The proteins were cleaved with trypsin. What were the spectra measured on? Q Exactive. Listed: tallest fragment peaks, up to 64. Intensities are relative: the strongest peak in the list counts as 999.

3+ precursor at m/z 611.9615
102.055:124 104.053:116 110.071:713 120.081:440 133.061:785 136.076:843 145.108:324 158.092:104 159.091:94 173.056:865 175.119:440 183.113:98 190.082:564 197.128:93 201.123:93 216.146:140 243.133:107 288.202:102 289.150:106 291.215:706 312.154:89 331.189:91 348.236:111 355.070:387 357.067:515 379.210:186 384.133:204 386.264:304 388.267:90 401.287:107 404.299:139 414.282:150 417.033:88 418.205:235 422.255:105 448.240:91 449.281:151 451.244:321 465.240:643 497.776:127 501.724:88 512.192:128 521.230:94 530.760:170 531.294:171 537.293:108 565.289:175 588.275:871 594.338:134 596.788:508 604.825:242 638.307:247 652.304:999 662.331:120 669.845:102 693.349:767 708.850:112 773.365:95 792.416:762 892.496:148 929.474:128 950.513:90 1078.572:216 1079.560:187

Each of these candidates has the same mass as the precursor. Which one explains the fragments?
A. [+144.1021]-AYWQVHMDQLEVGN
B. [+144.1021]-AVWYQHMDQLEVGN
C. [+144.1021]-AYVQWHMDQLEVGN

Candidate A. Matched b and y ions stand at 15 for A, 12 for B and 13 for C.

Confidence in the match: 0.99
Peak identities: imm(E) at 102.06 | imm(M) at 104.05 | imm(H) at 110.07 | y1 at 133.06 | imm(Y) at 136.08 | tag ion at 145.11 | imm(W) at 159.09 | y2-NH3 at 173.06 | y2 at 190.08 | b1 at 216.15 | LE internal at 243.13 | y3 at 289.15 | b2 at 379.21 | HMD internal at 384.13 | b6 2+ at 465.24 | HMDQ internal at 512.19 | b7 2+ at 530.76 | a3 at 537.29 | b3 at 565.29 | b8 2+ at 588.28 | b9 2+ at 652.30 | b4 at 693.35 | b10 2+ at 708.85 | b11 2+ at 773.37 | b5 at 792.42 | b6 at 929.47